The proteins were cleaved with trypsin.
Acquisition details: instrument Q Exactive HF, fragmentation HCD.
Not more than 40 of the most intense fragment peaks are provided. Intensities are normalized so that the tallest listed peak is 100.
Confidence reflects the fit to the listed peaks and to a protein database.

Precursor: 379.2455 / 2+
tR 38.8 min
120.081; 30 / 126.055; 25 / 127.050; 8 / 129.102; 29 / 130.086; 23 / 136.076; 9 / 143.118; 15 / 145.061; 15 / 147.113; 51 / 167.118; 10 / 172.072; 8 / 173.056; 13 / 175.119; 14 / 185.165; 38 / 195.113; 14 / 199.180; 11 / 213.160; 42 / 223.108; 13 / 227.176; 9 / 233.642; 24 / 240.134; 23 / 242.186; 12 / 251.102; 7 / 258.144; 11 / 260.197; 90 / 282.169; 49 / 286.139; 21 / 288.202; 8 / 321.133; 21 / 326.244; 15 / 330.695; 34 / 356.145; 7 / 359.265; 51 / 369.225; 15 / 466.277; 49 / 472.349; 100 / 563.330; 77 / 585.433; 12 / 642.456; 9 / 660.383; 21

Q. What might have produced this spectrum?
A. DGIIVLK [confident]

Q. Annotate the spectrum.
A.
mz,ion
147.113,y1
260.197,y2
359.265,y3
472.349,y4
585.433,y5
642.456,y6
173.056,b2
286.139,b3
129.102,y1-H2O
130.086,y1-NH3
242.186,y2-H2O
145.061,a2
258.144,a3
326.244,int IIV

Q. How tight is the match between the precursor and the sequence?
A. Against the calculated m/z of 379.2445, the error is +2.5 ppm.

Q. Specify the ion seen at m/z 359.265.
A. mz=359.265; ion=y3; description=the last 3 residues (VLK), charge 1+

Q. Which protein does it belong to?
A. Cation-independent mannose-6-phosphate receptor (IGF2R, P11717), residues 1448 to 1454.

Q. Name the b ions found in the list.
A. b2 and b3.